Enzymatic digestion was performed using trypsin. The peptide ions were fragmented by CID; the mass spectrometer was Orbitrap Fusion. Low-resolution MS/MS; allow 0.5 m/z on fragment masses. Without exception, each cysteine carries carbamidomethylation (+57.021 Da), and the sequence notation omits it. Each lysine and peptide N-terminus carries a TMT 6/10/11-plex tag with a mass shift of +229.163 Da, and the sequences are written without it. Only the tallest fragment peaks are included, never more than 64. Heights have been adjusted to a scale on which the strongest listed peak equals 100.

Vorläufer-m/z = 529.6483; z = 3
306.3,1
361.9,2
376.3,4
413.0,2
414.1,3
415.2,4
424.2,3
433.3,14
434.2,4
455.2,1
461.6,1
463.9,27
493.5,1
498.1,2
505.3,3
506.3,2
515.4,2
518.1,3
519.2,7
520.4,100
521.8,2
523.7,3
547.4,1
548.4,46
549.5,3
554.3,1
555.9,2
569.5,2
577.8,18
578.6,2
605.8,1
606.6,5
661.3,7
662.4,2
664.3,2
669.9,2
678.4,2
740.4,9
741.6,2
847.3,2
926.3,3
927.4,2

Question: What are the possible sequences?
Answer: LAPTQWLDGK, probability 0.99

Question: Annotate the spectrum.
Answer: 376.3 y1; 433.3 y2; 548.4 y3; 661.3 y4; 847.3 y5; 424.2 y5²⁺; 414.1 b2; 740.4 b5; 463.9 b6²⁺; 520.4 b7²⁺; 577.8 b8²⁺; 523.7 precursor-H2O³⁺; 434.2 y2+i; 549.5 y3+i; 662.4 y4+i; 741.6 b5+i